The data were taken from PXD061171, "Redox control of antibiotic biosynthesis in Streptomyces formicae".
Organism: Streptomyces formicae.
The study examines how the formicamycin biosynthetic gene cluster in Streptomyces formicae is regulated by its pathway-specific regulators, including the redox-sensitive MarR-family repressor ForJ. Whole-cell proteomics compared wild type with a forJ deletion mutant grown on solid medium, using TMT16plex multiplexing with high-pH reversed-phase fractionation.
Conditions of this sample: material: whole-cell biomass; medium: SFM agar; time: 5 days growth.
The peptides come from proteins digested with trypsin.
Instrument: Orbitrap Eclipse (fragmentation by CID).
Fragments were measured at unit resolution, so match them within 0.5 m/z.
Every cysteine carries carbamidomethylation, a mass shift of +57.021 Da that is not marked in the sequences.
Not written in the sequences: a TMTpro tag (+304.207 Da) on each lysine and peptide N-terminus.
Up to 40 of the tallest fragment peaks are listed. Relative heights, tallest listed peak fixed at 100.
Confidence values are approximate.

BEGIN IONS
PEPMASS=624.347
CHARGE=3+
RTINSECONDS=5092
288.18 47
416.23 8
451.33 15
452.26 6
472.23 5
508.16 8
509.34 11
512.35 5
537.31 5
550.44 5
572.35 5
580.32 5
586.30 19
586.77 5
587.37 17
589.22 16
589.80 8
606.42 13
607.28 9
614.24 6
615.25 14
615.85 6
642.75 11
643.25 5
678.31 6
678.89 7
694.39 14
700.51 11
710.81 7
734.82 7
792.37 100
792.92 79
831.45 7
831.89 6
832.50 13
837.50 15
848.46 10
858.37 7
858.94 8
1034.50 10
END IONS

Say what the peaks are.
288.18 (y2); 587.37 (y5); 700.51 (y6); 837.50 (y7); 512.35 (y8^2); 589.22 (y10^2); 580.32 (b2); 694.39 (b3); 848.46 (b5); 1034.50 (b6); 586.30 (b7^2); 642.75 (b8^2); 678.31 (b9^2); 734.82 (b10^2); 792.37 (b11^2); 831.45 (b5-17)

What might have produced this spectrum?
QFNPGWHLALDLR, 99%

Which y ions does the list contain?
y2, y5, y6, y7, y8 and y10.

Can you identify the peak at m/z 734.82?
m/z 734.82 corresponds to b10^2, i.e. the first 10 residues (QFNPGWHLAL), charge 2+.